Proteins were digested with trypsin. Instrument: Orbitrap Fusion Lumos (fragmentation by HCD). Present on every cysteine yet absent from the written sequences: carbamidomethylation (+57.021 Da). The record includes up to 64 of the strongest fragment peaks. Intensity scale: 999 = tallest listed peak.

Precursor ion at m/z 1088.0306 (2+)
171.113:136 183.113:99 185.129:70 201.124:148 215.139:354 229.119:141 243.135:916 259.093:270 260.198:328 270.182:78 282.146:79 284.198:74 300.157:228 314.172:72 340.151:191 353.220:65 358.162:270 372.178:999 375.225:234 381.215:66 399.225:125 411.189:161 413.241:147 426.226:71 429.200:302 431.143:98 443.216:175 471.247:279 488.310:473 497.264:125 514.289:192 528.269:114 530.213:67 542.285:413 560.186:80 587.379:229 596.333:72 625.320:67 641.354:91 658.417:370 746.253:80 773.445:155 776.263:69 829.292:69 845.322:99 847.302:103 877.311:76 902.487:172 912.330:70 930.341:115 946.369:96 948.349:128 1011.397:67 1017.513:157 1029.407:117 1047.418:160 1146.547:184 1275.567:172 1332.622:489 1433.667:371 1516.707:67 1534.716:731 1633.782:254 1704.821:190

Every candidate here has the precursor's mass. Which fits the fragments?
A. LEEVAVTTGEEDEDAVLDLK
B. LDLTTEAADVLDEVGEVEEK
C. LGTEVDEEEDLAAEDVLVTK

A = LEEVAVTTGEEDEDAVLDLK. In terms of matched b and y ions, the counts are 19 for A, 2 for B and 1 for C.

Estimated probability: 0.99
Labelled peaks: b3+ (372.178); b2+ (243.135); y14+ (1534.716); y12+ (1332.622); y4+ (488.310); b5+ (542.285); y13+ (1433.667); y6+ (658.417); a2+ (215.139); y2+ (260.198); internal EEVA (429.200); b4+ (471.247); internal EE (259.093); internal EEV (358.162); y15+ (1633.782); y3+ (375.225); y5+ (587.379); internal EVA (300.157); a5+ (514.289); internal EEV-H2O (340.151); y16+ (1704.821); y10+ (1146.547); y8+ (902.487); y9+ (1017.513); y7+ (773.445); internal VT (201.124); internal EV (229.119); internal VA (171.113); internal EVAV (399.225); internal VT-H2O (183.113); internal GEED (431.143); b6+ (641.354); internal EVA-H2O (282.146); internal VAV (270.182); internal AVL (284.198); y14-H2O+ (1516.707)